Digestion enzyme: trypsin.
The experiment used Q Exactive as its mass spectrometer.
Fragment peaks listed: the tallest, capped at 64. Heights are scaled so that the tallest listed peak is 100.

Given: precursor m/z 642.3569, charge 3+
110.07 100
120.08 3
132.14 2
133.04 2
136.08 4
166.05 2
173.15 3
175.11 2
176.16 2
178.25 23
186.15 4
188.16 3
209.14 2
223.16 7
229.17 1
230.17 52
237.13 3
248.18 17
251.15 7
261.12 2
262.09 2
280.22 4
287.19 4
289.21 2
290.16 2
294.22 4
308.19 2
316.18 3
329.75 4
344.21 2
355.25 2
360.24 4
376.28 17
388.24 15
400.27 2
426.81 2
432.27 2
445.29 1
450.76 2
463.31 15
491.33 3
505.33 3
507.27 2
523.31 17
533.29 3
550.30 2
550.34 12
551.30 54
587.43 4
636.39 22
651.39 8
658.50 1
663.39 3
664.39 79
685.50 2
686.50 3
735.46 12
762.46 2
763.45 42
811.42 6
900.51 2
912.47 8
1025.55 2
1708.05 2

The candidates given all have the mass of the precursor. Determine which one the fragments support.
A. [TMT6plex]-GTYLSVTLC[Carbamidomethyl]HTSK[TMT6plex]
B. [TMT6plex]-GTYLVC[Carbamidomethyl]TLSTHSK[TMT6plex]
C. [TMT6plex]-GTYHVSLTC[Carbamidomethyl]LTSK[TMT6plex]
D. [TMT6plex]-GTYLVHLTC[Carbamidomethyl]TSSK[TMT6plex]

Selected: D, [TMT6plex]-GTYLVHLTC[Carbamidomethyl]TSSK[TMT6plex]. b and y ions matched to peaks: 6 for A, 7 for B, 5 for C and 14 for D.

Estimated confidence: high
Fragment matches: 110.07 immonium H, 133.04 immonium C(cam), 136.08 immonium Y, 209.14 internal VH-CO, 223.16 y2-H2O 2+, 230.17 intact tag, 237.13 internal VH, 251.15 internal HL, 262.09 internal TC[Carbamidomethyl], 287.19 b1, 360.24 a2, 376.28 y1, 388.24 b2, 445.29 y2-H2O, 450.76 b6 2+, 463.31 y2, 523.31 a3, 533.29 b3-H2O, 550.34 y3, 551.30 b3, 636.39 a4, 651.39 y4, 664.39 b4, 735.46 a5, 763.45 b5, 811.42 y5, 900.51 b6, 912.47 y6, 1025.55 y7